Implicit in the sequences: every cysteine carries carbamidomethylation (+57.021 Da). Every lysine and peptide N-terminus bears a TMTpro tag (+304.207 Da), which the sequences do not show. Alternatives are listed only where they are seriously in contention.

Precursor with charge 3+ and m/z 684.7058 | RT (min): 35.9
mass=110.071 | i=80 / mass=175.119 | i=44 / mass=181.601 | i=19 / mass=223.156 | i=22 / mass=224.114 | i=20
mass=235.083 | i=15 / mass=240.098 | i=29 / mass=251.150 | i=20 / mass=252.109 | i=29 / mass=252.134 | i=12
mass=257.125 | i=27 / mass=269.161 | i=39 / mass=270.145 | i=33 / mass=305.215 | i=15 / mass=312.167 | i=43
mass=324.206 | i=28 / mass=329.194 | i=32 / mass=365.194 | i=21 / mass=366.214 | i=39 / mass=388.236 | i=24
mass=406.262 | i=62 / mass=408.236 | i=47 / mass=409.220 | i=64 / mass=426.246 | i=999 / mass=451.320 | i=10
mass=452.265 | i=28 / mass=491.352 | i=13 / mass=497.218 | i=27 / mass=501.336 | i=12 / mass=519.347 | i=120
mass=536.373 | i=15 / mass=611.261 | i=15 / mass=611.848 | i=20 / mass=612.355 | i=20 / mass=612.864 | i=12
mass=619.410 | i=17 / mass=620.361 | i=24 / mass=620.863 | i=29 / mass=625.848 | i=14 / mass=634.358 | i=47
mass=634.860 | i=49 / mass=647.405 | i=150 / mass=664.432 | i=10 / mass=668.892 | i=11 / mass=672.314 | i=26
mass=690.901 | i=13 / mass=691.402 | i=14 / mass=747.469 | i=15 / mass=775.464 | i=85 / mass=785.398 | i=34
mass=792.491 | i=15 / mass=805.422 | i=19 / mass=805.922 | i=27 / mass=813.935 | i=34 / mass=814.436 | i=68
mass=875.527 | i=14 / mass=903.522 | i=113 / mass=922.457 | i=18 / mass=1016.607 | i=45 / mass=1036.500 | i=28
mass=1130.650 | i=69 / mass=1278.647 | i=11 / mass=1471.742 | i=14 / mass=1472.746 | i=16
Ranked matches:
#1 TLQQQINHIMDPPGR | secure, 99%
Calculated mass: 2051.0907 Da; Bonds covered: 12 of 14; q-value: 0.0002; Measured neutral mass: 2051.096 Da
Interpreted peaks:
m/z 110.071: Imm-H
m/z 175.119: y1
m/z 223.156: int. HI-CO
m/z 224.114: int. NH-CO
m/z 251.150: int. HI
m/z 252.109: int. NH
m/z 252.134: int. PPG
m/z 257.125: int. QQ
m/z 305.215: intact tag
m/z 312.167: y3-NH3
m/z 329.194: y3
m/z 365.194: int. INH
m/z 406.262: b1
m/z 408.236: y4-H2O
m/z 409.220: y4-NH3
m/z 426.246: y4
m/z 491.352: a2
m/z 497.218: int. HIMD
m/z 501.336: b2-H2O
m/z 519.347: b2
m/z 619.410: a3
m/z 625.848: b8-NH3++
m/z 634.358: b8++
m/z 634.860: b8++ isotope
m/z 647.405: b3
m/z 672.314: y6
m/z 690.901: b9++
m/z 691.402: b9++ isotope
m/z 747.469: a4
m/z 775.464: b4
m/z 785.398: y7
m/z 805.422: b11-NH3++
m/z 805.922: b11-NH3++ isotope
m/z 813.935: b11++
m/z 875.527: a5
m/z 903.522: b5
m/z 922.457: y8
m/z 1016.607: b6
m/z 1036.500: y9
m/z 1130.650: b7

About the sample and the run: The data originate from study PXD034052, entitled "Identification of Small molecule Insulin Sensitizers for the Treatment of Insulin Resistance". Origin (species): Mus musculus. Experimental condition: multiplex: pooled TMTpro-16plex channels of mixed experimental conditions. Digestion of the proteins employed trypsin. Acquisition: HCD on Orbitrap Eclipse.